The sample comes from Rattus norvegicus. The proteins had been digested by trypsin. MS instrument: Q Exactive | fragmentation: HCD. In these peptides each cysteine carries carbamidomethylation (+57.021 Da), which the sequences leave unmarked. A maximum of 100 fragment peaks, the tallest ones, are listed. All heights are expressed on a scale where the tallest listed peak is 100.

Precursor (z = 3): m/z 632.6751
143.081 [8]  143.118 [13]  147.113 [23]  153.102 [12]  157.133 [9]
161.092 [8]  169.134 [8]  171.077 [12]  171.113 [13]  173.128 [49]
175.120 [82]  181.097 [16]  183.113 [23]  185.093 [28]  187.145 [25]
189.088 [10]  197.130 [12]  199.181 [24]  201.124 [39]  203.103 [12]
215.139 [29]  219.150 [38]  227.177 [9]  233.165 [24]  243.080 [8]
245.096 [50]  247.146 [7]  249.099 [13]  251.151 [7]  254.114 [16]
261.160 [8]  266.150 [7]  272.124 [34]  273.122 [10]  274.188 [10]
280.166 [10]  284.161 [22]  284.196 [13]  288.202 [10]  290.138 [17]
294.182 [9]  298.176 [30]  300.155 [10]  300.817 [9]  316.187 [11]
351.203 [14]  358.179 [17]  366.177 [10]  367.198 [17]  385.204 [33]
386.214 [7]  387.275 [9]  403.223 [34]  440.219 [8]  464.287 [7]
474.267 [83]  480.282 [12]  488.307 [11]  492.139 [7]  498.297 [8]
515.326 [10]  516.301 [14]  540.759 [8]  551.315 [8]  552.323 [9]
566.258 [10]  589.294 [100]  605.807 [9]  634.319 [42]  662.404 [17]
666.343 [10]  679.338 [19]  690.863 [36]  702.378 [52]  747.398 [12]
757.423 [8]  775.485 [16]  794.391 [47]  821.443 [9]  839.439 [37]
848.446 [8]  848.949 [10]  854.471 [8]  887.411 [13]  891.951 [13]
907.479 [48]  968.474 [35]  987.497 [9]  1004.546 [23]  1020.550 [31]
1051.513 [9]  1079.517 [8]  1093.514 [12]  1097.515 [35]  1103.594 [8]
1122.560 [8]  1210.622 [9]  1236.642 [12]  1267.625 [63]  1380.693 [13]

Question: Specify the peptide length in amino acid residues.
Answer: 17 residues long.

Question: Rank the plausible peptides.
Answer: ISTTLIGLEEHLN[Deamidated]ALDR
How sure: high, 99%
Alternative assignments: none in contention

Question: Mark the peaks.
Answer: y1 (175.120), y4 (474.267), y5 (589.294), y6 (702.378), y7 (839.439), y8 (968.474), y9 (1097.515), y10 (1210.622), y10(2+) (605.807), y11 (1267.625), y11(2+) (634.319), y12 (1380.693), y12(2+) (690.863), y15(2+) (848.446), y16(2+) (891.951), b2 (201.124), b4 (403.223), b5 (516.301), b14(2+) (747.398), y2-17 (273.122), y9-18 (1079.517), y9-17(2+) (540.759), b2-18 (183.113), b3-18 (284.161), b4-18 (385.204), b5-18 (498.297), a2 (173.128), a5 (488.307), int. IG-28 (143.118), int. ST-28 (161.092), int. ST-18 (171.077), int. IG (171.113), int. TT-18 (185.093), int. TL-28 (187.145), int. ST (189.088), int. TL-18 (197.130), int. LI-28 (199.181), int. TT (203.103), int. TL (215.139), int. LI (227.177), int. HL (251.151), int. LIG (284.196), int. TTL-18 (298.176), int. GLE (300.155), int. TTL (316.187), int. HLN[Deamidated] (366.177), y15(2+) 13C (848.949)

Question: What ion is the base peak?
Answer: The signal at m/z 589.294 corresponds to y5, namely the last 5 residues (NALDR), charge 1+.

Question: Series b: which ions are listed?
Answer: b2, b4, b5 and b14.

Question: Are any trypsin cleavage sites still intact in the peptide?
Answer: It has none.

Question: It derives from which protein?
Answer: Triokinase/FMN cyclase (Tkfc, Q4KLZ6), residues 381 to 397.